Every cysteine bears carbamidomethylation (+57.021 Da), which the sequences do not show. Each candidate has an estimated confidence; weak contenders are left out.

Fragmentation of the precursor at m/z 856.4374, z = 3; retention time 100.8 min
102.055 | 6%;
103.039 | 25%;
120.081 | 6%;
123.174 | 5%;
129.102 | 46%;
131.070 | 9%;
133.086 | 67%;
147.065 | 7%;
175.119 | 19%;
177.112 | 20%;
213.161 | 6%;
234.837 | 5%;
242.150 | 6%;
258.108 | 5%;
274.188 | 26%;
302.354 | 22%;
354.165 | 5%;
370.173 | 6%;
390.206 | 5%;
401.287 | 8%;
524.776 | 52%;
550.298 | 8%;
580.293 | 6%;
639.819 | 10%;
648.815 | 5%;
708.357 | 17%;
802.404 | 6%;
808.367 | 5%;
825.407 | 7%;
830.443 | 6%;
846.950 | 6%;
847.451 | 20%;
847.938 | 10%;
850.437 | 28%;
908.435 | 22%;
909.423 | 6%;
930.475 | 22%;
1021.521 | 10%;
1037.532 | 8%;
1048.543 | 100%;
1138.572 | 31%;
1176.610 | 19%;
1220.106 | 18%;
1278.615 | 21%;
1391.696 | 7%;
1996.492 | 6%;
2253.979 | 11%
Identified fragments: 175.119: y1, 274.188: y2, 550.298: y4, 1048.543: y9, 524.776: y9++, 1176.610: y10, 830.443: y14++, 930.475: y16++, 1037.532: y18++, 1138.572: y20++, 1220.106: y21++, 708.357: b6, 390.206: b7++, 908.435: b8, 1021.521: b9, 1278.615: b11, 639.819: b11++, 1391.696: b12, 580.293: y10-NH3++, 850.437: precursor-H2O+++, 242.150: LQ internal, 258.108: QE internal, 102.055: imm. E, 120.081: imm. F
Ranked matches:
- KYSDTIAELQELQPSAKDFEVR (0.99)
Chemical formula: C113H179N29O39 | Calculated mass: 2566.2915 Da | Precursor error: -0.4 ppm | Explained intensity: 60% | Bonds covered: 13 of 21 | From protein: Citron Rho-interacting kinase (CIT, O14578) | Protein positions: 79-100 | Neutral mass: 2566.290 Da

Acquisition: Organism of origin: Homo sapiens. Sample conditions: material: cultured breast cancer cells. The peptides come from proteins digested with trypsin. Fragmentation was carried out by HCD.